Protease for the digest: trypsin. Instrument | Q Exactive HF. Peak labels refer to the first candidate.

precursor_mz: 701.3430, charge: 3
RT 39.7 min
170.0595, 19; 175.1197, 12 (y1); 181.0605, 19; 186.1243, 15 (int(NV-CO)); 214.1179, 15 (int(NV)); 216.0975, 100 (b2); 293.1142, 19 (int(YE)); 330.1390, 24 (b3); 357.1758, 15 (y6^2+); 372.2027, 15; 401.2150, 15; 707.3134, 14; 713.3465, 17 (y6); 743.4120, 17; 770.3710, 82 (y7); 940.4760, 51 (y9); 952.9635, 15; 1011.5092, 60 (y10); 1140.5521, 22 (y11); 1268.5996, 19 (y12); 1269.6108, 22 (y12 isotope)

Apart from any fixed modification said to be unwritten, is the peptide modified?
Yes. On the peptide: carbamidomethylation on C16.

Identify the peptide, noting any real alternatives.
SQNVYELQEAGIGGIC(cam)HAR
ID confidence: 0.99

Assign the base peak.
Ion: b2. m/z: 216.0975. Corresponds to the first 2 residues (SQ), charge 1+.

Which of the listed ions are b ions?
b2 and b3.

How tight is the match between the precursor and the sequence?
We calculate m/z 701.3410, so the error is +2.9 ppm.

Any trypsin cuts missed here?
None present.